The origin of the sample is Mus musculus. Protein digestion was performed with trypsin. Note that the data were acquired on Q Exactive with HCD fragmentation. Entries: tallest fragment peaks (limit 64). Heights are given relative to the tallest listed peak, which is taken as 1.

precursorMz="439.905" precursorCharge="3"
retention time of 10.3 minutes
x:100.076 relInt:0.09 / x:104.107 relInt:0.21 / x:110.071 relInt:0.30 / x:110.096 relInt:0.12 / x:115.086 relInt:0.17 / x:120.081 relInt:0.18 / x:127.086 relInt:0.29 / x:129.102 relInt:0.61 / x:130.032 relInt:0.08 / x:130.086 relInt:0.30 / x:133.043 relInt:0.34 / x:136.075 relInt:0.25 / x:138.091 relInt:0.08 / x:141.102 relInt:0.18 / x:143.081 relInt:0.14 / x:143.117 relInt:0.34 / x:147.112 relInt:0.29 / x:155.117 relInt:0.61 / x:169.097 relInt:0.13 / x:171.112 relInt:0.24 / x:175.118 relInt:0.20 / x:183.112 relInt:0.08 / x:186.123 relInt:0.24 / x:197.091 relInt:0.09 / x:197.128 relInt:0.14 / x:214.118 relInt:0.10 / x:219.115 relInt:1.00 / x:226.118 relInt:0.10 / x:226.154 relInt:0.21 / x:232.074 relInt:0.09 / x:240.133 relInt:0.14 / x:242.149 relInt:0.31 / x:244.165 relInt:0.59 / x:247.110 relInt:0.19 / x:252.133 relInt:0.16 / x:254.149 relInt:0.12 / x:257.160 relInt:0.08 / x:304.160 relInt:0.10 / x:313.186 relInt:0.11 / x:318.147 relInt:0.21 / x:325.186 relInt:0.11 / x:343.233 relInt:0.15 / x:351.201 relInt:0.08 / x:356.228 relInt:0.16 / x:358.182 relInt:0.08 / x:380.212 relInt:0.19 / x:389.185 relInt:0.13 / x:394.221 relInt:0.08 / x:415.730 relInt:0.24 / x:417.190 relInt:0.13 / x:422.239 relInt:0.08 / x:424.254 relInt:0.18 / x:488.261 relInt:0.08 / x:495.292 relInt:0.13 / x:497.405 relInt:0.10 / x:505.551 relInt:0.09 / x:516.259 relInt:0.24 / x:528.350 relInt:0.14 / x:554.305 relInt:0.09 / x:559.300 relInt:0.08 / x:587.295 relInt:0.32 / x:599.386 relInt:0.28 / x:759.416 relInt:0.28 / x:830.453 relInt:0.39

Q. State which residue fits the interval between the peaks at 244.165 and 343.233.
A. gap=99.068; residue=valine (V); residue mass=99.068

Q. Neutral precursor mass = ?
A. 1316.693 Da, the result of (m/z minus 1.00728) times 3.

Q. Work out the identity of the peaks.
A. 147.112: y1, 244.165: y2, 343.233: y3, 528.350: y4, 599.386: y5, 759.416: y6, 380.212: y6++, 830.453: y7, 415.730: y7++, 247.110: b2, 318.147: b3, 389.185: b4, 129.102: y1-H2O, 130.086: y1-NH3, 226.154: y2-H2O, 183.112: b2-CH4SO, 254.149: b3-CH4SO, 325.186: b4-CH4SO, 424.254: b5-CH4SO, 495.292: b6-CH4SO, 219.115: a2, 242.149: int VAA, 313.186: int AAVA, 356.228: int AK(cam)V, 417.190: int C(cam)AK(cam), 516.259: int C(cam)AK(cam)V, 133.043: immonium C(cam)

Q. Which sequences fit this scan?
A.
1. M(ox)VAAVAC(cam)AK(cam)VPK 90%